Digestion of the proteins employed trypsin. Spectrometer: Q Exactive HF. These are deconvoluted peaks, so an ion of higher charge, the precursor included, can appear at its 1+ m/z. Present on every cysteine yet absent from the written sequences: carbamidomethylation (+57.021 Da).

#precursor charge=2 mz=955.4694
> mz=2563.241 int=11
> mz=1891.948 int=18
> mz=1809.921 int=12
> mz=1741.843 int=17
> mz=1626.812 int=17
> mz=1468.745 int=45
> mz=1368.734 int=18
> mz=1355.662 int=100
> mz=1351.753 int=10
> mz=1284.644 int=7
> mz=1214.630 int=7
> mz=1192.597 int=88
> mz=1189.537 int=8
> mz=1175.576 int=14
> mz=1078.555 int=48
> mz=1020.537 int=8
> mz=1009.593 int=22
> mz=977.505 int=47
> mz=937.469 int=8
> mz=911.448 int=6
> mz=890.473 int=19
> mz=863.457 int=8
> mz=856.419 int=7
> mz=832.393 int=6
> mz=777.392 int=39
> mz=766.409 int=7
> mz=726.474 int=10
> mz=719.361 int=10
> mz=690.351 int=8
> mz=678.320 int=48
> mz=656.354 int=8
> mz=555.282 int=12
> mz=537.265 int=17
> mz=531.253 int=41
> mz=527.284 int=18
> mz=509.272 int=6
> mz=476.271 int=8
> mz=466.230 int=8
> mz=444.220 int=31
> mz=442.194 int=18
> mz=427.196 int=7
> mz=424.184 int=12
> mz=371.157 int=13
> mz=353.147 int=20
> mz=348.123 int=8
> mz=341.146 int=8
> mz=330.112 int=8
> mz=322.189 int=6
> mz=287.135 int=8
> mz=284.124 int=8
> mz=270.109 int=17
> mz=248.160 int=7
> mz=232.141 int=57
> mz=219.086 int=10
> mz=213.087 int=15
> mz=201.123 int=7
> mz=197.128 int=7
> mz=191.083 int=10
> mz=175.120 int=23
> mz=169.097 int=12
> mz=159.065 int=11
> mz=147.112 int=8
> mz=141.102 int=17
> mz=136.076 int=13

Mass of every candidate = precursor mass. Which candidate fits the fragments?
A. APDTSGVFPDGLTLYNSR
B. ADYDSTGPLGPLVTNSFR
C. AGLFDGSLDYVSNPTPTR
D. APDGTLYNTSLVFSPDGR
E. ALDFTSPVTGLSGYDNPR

D; APDGTLYNTSLVFSPDGR. Per candidate, the matched b and y ions number 5 for A, 2 for B, 1 for C, 19 for D and 1 for E.

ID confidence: firm, 99%
Fragment annotation:
y1 175.120
y2 232.141
y4 444.220
y5 531.253
y6 678.320
y7 777.392
y8 890.473
y9 977.505
y10 1078.555
y11 1192.597
y12 1355.662
y13 1468.745
y15 1626.812
y16 1741.843
b2 169.097
b3 284.124
b4 341.146
b5 442.194
b6 555.282
y4-NH3 427.196
y11-NH3 1175.576
b5-H2O 424.184
b6-H2O 537.265
a2 141.102
a6 527.284
int(SL) 201.123
int(PD) 213.087
int(PDG) 270.109
int(PDGT) 371.157
imm(Y) 136.076